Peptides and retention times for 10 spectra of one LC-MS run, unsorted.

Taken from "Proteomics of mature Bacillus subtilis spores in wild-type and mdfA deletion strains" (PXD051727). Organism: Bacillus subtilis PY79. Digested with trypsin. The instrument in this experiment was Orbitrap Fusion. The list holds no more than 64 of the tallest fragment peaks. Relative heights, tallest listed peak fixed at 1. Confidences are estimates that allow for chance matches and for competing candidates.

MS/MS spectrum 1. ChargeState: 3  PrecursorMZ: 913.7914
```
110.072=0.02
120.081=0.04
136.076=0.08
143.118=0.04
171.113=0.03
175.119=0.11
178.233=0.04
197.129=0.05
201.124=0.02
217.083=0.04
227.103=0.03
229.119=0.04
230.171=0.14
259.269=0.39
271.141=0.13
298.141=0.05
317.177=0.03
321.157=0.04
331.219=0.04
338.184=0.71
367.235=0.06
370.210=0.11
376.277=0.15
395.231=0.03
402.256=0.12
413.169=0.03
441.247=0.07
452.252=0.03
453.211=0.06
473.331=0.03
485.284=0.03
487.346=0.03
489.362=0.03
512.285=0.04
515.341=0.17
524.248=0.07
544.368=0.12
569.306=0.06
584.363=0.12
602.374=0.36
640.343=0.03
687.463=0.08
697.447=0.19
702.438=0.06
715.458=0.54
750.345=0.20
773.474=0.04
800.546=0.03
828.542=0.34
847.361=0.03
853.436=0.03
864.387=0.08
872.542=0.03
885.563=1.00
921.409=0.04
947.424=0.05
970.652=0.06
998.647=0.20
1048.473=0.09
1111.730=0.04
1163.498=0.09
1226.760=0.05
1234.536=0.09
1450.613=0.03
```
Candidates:
1. [TMT6plex]-TAISLLGLLDSEADTM[Oxidation]NPEANYR | 0.99
Ion assignments:
136.08: imm(Y)
143.12: internal LG-CO
171.11: internal LG
175.12: y1
201.12: internal IS
217.08: internal SE
227.10: internal PE
229.12: internal LD
230.17: whole tag
298.14: internal PEA
321.16: y2-NH3
331.22: b1
338.18: y2
402.26: b2
487.35: a3
515.34: b3
584.36: b4-H2O
602.37: b4
687.46: a5
697.45: b5-H2O
715.46: b5
800.55: a6
828.54: b6
885.56: b7
947.42: y17-H2O²⁺
970.65: a8
998.65: b8
1111.73: b9
1226.76: b10
Retention time: 105.0 min

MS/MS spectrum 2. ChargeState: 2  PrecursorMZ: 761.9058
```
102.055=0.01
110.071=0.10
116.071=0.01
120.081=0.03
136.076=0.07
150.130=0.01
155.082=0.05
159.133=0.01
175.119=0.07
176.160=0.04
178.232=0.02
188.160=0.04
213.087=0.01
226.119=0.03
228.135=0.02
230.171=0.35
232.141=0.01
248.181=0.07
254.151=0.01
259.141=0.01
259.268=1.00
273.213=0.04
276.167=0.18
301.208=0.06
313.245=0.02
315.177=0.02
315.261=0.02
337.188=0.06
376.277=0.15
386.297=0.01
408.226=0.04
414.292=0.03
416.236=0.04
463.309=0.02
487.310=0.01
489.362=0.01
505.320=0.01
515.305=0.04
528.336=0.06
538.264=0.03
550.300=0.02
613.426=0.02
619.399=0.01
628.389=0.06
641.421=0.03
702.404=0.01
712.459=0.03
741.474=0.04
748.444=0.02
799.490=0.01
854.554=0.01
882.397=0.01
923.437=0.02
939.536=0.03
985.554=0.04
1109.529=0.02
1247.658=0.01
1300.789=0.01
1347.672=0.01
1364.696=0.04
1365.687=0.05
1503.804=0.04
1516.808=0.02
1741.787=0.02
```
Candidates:
1. [TMT6plex]-AINLASADFDTR | 0.99
Ion assignments:
120.08: imm(F)
175.12: y1
230.17: whole tag
259.14: y2-NH3
273.21: a1
276.17: y2
301.21: b1
386.30: a2
414.29: b2
528.34: b3
538.26: y4
613.43: a4
641.42: b4
712.46: b5
799.49: b6
882.40: y8
985.55: b8
1109.53: y10
1247.66: b10
Retention time: 63.6 min

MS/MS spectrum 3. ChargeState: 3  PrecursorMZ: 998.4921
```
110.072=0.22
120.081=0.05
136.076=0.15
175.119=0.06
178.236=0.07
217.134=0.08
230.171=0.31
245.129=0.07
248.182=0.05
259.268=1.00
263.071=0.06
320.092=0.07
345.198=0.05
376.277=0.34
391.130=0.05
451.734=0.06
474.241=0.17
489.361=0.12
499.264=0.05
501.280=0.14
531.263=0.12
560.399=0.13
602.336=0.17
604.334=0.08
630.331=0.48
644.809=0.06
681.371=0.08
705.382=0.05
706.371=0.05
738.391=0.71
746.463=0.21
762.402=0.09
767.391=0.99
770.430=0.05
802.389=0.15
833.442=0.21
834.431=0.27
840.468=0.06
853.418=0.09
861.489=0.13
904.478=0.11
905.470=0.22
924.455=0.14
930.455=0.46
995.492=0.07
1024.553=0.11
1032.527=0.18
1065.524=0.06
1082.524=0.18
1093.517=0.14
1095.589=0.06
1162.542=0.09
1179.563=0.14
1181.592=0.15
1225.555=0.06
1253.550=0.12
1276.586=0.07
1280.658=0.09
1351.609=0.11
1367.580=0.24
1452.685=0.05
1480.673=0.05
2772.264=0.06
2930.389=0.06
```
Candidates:
1. [TMT6plex]-EDGVHYYC[Carbamidomethyl]NISSPFAYDGEAIK[TMT6plex] | 0.90
Ion assignments:
110.07: imm(H)
120.08: imm(F)
136.08: imm(Y)
217.13: internal PF-CO
230.17: whole tag
245.13: internal PF
376.28: y1
474.24: b2
489.36: y2
531.26: b3
560.40: y3
602.34: a4
630.33: b4
746.46: y5
767.39: b5
861.49: y6
930.46: b6
1024.55: y7
1065.52: a7
1093.52: b7
1095.59: y8
1225.56: a8
1253.55: b8
1367.58: b9
1452.69: a10
1480.67: b10
Retention time: 82.9 min

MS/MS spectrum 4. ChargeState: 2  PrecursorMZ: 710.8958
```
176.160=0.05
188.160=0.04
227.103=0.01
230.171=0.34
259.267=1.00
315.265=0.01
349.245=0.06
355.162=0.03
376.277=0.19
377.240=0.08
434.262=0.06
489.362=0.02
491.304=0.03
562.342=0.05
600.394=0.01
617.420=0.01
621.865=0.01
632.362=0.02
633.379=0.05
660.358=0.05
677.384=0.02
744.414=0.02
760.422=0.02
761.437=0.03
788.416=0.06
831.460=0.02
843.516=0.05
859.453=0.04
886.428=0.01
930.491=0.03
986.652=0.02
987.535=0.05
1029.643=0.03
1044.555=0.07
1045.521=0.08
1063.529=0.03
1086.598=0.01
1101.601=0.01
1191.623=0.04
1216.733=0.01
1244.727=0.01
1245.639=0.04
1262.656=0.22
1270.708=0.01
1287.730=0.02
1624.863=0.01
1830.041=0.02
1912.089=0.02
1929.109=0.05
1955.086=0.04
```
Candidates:
1. [TMT6plex]-FGPEQAADK[TMT6plex] | 0.99
Ion assignments:
230.17: whole tag
349.25: a1
355.16: internal PEQ
376.28: y1
377.24: b1
434.26: b2
491.30: y2
562.34: y3
632.36: a4
633.38: y4
660.36: b4
744.41: y5-NH3
760.42: a5
761.44: y5
788.42: b5
831.46: a6
859.45: b6
930.49: b7
987.54: y7
1044.56: y8
1045.52: b8
Retention time: 40.4 min

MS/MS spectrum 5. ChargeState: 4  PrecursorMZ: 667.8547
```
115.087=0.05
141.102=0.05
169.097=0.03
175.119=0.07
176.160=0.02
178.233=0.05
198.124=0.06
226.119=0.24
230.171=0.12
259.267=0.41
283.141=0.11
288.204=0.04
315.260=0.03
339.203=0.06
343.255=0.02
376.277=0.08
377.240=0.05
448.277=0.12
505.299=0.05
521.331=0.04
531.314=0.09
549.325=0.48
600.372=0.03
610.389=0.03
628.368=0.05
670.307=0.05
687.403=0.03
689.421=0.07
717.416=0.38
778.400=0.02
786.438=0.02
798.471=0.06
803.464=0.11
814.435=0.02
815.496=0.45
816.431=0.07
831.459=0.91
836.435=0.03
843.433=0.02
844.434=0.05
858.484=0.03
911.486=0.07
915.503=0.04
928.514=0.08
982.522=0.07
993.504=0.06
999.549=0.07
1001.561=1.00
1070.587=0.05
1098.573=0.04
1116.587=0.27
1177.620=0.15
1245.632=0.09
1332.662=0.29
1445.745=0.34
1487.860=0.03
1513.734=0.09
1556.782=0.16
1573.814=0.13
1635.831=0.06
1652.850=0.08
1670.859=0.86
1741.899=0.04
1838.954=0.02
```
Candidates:
1. [TMT6plex]-FATPANPAPQLSENGEPGK[TMT6plex]ER | 0.99
Ion assignments:
141.10: internal PA-CO
169.10: internal PA
175.12: y1
198.12: internal PQ-CO
226.12: internal PQ
230.17: whole tag
283.14: internal PAN
339.20: internal PQL
377.24: b1
448.28: b2
521.33: a3
531.31: b3-H2O
549.33: b3
628.37: b4-H2O
689.42: a5
717.42: b5
778.40: y12-NH3²⁺
798.47: y5-NH3
803.46: a6
814.44: b6-NH3
815.50: y5
831.46: b6
911.49: b7-NH3
928.51: b7
982.52: b8-NH3
999.55: b8
1001.56: y7
1098.57: y8-NH3
1652.85: y13-NH3
Retention time: 56.2 min

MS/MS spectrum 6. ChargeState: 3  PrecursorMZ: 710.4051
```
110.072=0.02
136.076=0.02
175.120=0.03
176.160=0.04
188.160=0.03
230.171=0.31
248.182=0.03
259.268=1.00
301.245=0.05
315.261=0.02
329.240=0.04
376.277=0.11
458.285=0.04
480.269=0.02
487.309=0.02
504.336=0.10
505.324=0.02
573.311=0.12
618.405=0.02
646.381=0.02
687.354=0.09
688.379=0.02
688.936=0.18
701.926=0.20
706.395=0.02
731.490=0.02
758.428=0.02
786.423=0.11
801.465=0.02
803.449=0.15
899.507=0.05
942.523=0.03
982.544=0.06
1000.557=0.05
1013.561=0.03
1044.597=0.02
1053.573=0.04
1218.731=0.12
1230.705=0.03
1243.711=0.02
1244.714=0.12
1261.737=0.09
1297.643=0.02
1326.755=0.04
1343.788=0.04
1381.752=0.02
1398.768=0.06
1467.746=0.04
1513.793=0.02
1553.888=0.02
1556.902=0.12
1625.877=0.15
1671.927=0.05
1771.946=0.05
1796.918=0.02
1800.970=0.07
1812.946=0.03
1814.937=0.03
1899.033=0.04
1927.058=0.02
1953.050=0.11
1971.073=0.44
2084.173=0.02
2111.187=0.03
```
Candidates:
1. [TMT6plex]-VEDNVLTVARPSDQK[TMT6plex] | 0.99
Ion assignments:
230.17: whole tag
301.25: a1
329.24: b1
376.28: y1
458.29: b2
487.31: y2-NH3
504.34: y2
573.31: b3
687.35: b4
688.38: y4-H2O
706.40: y4
758.43: a5
786.42: b5
803.45: y5
899.51: b6
942.52: y6-NH3
982.54: b7-H2O
1000.56: b7
1013.56: y7-NH3
1230.71: y9
1326.76: b10
1343.79: y10
1556.90: y12
1625.88: b13
1671.93: y13
1800.97: y14
Retention time: 51.1 min

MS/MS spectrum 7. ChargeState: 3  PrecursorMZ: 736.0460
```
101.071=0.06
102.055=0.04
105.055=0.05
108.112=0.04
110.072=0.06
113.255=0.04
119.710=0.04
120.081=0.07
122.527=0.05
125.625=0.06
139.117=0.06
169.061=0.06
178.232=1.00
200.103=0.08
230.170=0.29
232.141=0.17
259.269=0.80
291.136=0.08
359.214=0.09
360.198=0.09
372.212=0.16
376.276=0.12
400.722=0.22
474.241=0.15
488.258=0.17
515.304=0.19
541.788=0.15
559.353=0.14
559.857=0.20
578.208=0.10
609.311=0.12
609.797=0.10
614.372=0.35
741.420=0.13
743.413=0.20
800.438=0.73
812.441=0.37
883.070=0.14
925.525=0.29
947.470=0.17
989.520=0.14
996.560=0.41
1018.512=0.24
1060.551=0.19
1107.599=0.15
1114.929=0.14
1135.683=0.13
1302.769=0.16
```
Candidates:
1. [TMT6plex]-VEGVEGM[Oxidation]AQALQM[Oxidation]IQQGR | 0.99
Ion assignments:
101.07: imm(Q)
102.06: imm(E)
230.17: whole tag
232.14: y2
360.20: y3
488.26: y4
515.30: b3
614.37: b4
743.41: b5
800.44: b6
812.44: y7-CH4SO
925.53: y8-CH4SO
947.47: b7
989.52: y8
996.56: y9-CH4SO
1018.51: b8
1060.55: y9
Retention time: 117.7 min

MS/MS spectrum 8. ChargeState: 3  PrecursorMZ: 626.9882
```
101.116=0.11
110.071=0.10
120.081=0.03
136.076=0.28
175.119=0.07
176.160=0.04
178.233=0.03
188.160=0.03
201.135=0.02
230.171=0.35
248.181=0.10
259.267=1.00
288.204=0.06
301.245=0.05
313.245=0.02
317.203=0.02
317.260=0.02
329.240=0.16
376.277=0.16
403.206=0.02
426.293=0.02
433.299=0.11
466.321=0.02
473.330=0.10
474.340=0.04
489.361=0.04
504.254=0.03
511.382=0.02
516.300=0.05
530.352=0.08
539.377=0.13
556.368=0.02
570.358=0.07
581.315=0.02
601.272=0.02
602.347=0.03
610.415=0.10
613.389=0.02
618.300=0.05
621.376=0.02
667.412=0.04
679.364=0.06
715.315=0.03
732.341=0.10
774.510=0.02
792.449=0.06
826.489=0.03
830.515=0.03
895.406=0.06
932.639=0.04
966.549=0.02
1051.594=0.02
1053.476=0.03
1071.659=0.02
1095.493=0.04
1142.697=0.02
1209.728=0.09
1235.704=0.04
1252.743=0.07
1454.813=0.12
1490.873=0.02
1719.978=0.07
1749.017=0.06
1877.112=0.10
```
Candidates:
1. [TMT6plex]-VPLATDGTYNNTNNR | 0.99
Ion assignments:
136.08: imm(Y)
175.12: y1
230.17: whole tag
301.25: a1
329.24: b1
403.21: y3
426.29: b2
504.25: y4
511.38: a3
539.38: b3
601.27: y5-NH3
610.42: b4
618.30: y5
715.32: y6-NH3
732.34: y6
826.49: b6
895.41: y7
966.55: b8-H2O
1053.48: y9
Retention time: 42.0 min

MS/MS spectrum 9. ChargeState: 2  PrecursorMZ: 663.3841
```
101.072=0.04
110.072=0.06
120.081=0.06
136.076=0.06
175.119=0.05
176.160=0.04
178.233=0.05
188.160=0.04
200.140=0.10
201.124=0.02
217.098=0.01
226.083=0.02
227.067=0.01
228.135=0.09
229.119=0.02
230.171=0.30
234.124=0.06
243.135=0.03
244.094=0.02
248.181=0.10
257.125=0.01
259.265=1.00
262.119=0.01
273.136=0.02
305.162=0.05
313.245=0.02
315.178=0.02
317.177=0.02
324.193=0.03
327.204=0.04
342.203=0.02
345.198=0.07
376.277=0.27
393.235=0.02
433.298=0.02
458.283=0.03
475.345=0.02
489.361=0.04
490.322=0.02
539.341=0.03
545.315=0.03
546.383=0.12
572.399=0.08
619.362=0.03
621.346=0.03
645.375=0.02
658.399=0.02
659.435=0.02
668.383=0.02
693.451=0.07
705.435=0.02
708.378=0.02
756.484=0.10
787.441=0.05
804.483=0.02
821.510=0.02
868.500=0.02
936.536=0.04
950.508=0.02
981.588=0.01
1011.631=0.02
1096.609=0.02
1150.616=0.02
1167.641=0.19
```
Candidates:
1. [TMT6plex]-DLSLEYK[TMT6plex] | 0.90
Ion assignments:
136.08: imm(Y)
230.17: whole tag
345.20: b1
376.28: y1
458.28: b2
539.34: y2
545.32: b3
658.40: b4
668.38: y3
787.44: b5
868.50: y5
950.51: b6
981.59: y6
Retention time: 56.4 min

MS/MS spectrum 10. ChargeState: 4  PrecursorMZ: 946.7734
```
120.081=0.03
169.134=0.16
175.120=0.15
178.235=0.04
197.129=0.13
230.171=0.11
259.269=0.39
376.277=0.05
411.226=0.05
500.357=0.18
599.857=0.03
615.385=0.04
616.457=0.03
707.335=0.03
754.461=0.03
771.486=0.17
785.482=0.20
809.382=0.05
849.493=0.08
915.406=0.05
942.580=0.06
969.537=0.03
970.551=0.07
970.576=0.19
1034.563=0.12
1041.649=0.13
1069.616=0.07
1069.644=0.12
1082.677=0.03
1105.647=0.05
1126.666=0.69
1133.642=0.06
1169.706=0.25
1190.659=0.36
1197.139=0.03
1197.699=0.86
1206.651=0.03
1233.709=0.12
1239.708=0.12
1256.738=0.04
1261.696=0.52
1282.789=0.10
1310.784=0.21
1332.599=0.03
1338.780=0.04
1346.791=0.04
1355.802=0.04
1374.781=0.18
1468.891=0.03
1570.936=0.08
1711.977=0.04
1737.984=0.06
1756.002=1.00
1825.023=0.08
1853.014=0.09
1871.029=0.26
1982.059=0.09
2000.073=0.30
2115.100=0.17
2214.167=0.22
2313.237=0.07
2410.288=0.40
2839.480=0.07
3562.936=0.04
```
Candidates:
1. [TMT6plex]-M[Oxidation]K[TMT6plex]DANVGAIPVVDEDGETLVGIVTDRDLVLR | 0.99
Ion assignments:
169.13: internal PV-CO
175.12: y1
197.13: internal PV
230.17: whole tag
411.23: internal PVVD
500.36: y4
615.39: y5
754.46: y6-NH3
771.49: y6
849.49: b3
970.58: b5-CH4SO
1069.64: b6-CH4SO
1105.65: a6
1126.67: b7-CH4SO
1133.64: b6
1190.66: b7
1197.14: y22-NH3²⁺
1197.70: b8-CH4SO
1233.71: a8
1239.71: y11-NH3
1256.74: y11
1261.70: b8
1310.78: b9-CH4SO
1338.78: y12-NH3
1346.79: a9
1355.80: y12
1374.78: b9
1468.89: y13
1737.98: y16-H2O
1756.00: y16
1853.01: y17-H2O
1871.03: y17
1982.06: y18-H2O
2000.07: y18
2115.10: y19
2214.17: y20
2313.24: y21
2410.29: y22
Retention time: 98.5 min